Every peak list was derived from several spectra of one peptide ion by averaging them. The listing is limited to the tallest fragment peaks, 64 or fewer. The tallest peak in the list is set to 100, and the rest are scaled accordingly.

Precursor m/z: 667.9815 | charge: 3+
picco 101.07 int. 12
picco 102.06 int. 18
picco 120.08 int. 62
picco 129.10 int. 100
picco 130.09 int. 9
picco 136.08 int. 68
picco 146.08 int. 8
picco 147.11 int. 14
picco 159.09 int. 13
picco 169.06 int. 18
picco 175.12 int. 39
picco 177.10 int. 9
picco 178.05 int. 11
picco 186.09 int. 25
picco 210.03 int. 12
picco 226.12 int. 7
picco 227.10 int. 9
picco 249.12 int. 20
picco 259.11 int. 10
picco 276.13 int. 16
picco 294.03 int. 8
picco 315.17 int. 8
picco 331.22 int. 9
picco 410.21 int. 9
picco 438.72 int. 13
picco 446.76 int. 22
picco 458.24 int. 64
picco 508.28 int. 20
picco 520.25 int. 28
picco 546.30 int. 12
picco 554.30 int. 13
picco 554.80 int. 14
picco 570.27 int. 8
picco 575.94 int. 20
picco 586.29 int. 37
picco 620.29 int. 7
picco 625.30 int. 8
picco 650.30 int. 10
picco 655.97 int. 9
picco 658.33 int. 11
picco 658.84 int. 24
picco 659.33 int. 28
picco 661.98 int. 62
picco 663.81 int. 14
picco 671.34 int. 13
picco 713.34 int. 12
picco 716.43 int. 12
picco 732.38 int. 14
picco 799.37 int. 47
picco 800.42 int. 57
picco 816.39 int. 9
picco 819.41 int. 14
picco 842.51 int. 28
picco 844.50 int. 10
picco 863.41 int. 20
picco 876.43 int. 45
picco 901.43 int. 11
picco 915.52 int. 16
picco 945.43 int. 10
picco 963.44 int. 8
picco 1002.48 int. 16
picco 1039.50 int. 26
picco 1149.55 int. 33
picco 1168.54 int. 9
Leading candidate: EFKGDVSAEYGSWNKER
ID confidence: 99%
Other possibilities: n/a
Mods: none; Intensity explained: 45%; Protein match: Hydroxamate siderophore receptor FhuE (fhuE, P16869); Protein positions: 189-205; Taxon: Escherichia coli; Residues whose order the peaks leave open: E1-F2, G4-D5, N14-E16
Ions assigned:
175.12 y_1
546.30 y_4
732.38 y_5
819.41 y_6
410.21 y_6^2
876.43 y_7
438.72 y_7^2
1039.50 y_8
520.25 y_8^2
1168.54 y_9
620.29 y_10^2
663.81 y_11^2
713.34 y_12^2
799.37 y_14^2
863.41 y_15^2
575.94 y_15^3
963.44 b_9
259.11 b_2-H2O
816.39 b_8-H2O
945.43 b_9-H2O
102.06 a_1
249.12 a_2
661.98 prec-H2O^3
120.08 immonium F
136.08 immonium Y
159.09 immonium W

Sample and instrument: Organism of origin: Escherichia coli. Fragment ions were generated by HCD.